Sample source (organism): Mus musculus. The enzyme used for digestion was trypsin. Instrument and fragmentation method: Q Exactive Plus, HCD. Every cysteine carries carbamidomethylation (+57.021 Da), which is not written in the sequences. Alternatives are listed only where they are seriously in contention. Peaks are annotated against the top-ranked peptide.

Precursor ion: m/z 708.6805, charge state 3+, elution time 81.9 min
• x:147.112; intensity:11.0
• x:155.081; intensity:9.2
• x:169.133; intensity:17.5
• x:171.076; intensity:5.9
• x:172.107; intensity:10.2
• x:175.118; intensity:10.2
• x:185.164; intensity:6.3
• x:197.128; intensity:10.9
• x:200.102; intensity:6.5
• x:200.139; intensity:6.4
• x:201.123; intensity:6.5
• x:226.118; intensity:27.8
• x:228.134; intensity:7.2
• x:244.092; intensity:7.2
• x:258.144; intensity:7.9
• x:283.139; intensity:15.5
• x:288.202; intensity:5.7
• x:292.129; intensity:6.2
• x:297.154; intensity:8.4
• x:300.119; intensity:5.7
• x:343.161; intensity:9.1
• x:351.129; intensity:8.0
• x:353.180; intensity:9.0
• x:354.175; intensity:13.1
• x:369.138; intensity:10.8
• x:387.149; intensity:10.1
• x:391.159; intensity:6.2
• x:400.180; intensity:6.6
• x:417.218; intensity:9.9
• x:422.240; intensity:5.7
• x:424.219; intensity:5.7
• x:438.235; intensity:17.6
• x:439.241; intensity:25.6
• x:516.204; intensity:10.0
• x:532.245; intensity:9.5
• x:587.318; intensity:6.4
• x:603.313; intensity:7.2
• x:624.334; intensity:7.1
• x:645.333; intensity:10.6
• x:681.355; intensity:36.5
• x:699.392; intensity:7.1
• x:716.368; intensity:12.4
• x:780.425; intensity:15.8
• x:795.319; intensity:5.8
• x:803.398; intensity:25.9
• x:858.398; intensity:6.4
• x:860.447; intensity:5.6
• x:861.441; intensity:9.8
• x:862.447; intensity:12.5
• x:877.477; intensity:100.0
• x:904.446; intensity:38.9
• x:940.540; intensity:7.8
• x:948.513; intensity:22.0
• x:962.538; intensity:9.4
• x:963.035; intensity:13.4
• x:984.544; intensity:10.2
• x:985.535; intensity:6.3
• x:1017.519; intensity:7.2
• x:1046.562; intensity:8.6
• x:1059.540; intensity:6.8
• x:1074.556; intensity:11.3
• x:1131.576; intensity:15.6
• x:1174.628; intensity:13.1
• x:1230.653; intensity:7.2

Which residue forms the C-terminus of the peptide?
K, lysine.

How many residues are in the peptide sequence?
Residues: 20.

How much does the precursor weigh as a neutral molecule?
Subtract 1.00728 from the m/z and multiply the result by 3: 2123.020 Da.

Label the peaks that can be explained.
147.112 -> y(1) +K, 438.235 -> y(3) +YQ, 624.334 -> y(5) +SV, 681.355 -> y(6) +G, 780.425 -> y(7) +V, 877.477 -> y(8) +P, 439.241 -> y(8)^2+, 948.513 -> y(9) +A, 587.318 -> y(11)^2+ +PQ, 1230.653 -> y(12) +G, 860.447 -> y(16)^2+, 795.319 -> b(7), 258.144 -> y(2)-17, 1059.540 -> y(10)-17, 300.119 -> b(3)-18, 387.149 -> b(4)-18, 283.139 -> int(GPQ), 297.154 -> int(PQA), 343.161 -> int(QDV), 354.175 -> int(GPQA), 391.159 -> int(FQD), 400.180 -> int(QDVG), 603.313 -> int(PVGSVY)

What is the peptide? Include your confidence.
ESTSFQDVGPQAPVGSVYQK [0.99]

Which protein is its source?
Drebrin-like protein (Dbnl, Q62418), residues 145 to 164.

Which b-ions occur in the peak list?
b7.

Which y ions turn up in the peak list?
y1, y3, y5, y6, y7, y8, y9, y11, y12 and y16.